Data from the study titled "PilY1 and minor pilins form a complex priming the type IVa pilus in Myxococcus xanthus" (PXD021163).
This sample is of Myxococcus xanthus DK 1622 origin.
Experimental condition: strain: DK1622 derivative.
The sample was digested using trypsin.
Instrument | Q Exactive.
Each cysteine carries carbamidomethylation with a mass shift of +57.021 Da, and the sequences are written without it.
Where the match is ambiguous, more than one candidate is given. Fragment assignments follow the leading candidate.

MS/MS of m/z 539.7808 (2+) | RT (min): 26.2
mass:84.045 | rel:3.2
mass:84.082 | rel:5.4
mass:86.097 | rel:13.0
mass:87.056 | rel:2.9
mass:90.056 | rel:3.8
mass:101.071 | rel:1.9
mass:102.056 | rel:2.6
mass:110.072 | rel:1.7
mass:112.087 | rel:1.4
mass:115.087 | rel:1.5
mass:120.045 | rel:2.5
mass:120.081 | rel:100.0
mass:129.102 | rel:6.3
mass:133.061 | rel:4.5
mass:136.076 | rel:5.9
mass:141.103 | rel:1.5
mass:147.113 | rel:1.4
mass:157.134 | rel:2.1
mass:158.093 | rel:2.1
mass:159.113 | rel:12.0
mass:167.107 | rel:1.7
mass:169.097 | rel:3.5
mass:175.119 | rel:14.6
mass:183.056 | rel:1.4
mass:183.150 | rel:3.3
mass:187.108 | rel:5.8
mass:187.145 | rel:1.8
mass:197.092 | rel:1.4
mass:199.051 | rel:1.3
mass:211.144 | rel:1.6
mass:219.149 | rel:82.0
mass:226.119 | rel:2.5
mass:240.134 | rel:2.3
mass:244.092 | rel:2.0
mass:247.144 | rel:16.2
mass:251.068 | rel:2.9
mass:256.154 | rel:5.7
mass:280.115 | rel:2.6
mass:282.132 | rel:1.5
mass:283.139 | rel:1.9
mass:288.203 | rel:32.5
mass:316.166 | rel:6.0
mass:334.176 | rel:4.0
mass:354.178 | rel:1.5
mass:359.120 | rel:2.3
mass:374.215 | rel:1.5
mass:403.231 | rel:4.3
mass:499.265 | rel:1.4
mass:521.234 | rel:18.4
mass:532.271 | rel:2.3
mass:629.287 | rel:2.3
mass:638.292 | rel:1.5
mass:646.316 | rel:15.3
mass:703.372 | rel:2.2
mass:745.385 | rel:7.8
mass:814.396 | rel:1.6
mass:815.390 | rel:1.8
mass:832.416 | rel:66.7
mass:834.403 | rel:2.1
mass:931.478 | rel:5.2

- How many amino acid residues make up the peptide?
  Number of residues: 9.

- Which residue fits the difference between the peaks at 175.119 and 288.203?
  gap=113.084; residue=leucine or isoleucine (L/I); residue mass=113.084

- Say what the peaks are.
  F immonium = 120.081, a_2 = 219.149, y_7 = 832.416, y_2 = 288.203, b_2 = 247.144, y_5 = 646.316, y_1 = 175.119, L/I immonium = 86.097, VS-28 internal = 159.113, y_6 = 745.385, b_3-18 = 316.166, VS internal = 187.108, y_8 = 931.478, y_3 = 403.231, b_3 = 334.176, VS-18 internal = 169.097, E-18 immonium = 84.045, N immonium = 87.056, E immonium = 102.056, y_5-17 = 629.287, NED internal = 359.120, y_4 = 532.271, y_1-17 = 158.093, NE internal = 244.092, y_7-17 = 815.390, R-17 immonium = 112.087

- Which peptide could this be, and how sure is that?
  1. FVSVNEDLR | firm